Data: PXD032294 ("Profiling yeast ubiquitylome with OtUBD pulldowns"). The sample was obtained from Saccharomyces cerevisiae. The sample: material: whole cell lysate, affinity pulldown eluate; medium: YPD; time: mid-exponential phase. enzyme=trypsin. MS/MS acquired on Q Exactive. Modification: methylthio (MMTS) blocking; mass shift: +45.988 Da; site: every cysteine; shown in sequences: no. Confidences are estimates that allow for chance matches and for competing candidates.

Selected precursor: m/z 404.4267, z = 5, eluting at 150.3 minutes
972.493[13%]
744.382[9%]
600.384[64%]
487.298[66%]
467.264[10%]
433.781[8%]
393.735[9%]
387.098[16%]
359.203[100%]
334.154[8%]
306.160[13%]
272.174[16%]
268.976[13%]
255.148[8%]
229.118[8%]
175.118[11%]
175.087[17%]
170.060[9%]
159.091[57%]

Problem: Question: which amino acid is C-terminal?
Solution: Residue: arginine (R).

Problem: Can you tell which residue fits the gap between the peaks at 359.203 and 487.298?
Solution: Subtraction gives 128.095, which matches the residue mass of lysine (K) (128.095).

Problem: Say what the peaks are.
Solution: y3+ 359.203 | y4+ 487.298 | y5+ 600.384 | W immonium 159.091 | b8+ 972.493 | int FW-CO 306.160 | y1+ 175.118 | y7++ 467.264 | y6++ 393.735 | b2+ 229.118 | int FW 334.154

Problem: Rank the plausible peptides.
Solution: IDKFHSIMLFWLKPSR
How sure: confident

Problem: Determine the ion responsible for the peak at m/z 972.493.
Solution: m/z 972.493 = b8+; the first 8 residues (IDKFHSIM), charge 1+.

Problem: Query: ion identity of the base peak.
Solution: m/z: 359.203 | Ion: y3+ | Description: the last 3 residues (PSR), charge 1+

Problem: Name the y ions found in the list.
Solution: y1, y3, y4, y5, y6 and y7.